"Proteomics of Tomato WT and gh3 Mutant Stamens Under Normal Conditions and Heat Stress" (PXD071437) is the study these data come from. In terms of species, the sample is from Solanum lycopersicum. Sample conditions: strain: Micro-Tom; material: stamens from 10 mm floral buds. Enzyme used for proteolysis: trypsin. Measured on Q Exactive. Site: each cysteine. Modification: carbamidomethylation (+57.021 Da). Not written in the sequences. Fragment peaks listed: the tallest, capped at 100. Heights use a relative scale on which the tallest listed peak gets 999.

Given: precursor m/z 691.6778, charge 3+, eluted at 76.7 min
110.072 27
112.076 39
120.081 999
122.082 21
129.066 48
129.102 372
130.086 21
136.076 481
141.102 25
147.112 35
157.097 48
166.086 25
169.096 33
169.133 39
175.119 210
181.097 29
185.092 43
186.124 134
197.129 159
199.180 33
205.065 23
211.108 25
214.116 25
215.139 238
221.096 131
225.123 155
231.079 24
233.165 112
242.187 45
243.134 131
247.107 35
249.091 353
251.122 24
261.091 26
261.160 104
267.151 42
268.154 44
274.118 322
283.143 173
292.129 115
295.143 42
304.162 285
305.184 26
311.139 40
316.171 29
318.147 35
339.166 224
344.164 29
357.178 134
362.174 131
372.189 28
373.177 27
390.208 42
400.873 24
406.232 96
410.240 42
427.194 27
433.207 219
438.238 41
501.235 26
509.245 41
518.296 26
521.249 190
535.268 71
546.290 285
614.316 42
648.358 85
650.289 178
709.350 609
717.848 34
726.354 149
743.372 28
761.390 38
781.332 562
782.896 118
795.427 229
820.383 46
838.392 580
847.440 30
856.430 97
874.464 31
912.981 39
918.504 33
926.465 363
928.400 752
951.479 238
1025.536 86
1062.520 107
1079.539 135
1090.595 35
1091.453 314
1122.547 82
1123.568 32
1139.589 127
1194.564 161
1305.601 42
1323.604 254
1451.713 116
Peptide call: M(ox)TLFLKEDQLEYLEER 99%
Modifications: oxidation on M1 | Bond coverage: 14 of 15 | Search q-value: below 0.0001 | Protein match: Molecular chaperone Hsp90-1 (Hsp90-1, Q6UJX4) | Observed mass: 2072.012 Da
Interpreted peaks:
m/z 120.081: Imm-F
m/z 136.076: Imm-Y
m/z 175.119: y1
m/z 185.092: b2-CH4SO
m/z 197.129: int TL-H2O
m/z 215.139: int TL
m/z 221.096: a2
m/z 225.123: int LE-H2O
m/z 231.079: b2-H2O
m/z 233.165: int LF-CO
m/z 242.187: int LK
m/z 243.134: int LE
m/z 249.091: b2
m/z 261.160: int LF
m/z 304.162: y2
m/z 344.164: b3-H2O
m/z 357.178: int DQL
m/z 362.174: b3
m/z 433.207: y3
m/z 509.245: b4
m/z 518.296: int FLKE
m/z 546.290: y4
m/z 709.350: y5
m/z 717.848: y11-NH3^2
m/z 726.354: y11^2
m/z 782.896: y12^2
m/z 820.383: y6-H2O
m/z 838.392: y6
m/z 856.430: y13^2
m/z 912.981: y14^2
m/z 951.479: y7
m/z 1062.520: y8-NH3
m/z 1079.539: y8
m/z 1122.547: b9
m/z 1194.564: y9
m/z 1305.601: y10-H2O
m/z 1323.604: y10
m/z 1451.713: y11
Probable second peptide in the scan: GSFYFMEMNTR, 2+, precursor 691.80. Ions: b3 292.129, y3 390.208, y4 521.249, y5 650.289, y6 781.332, y7 928.400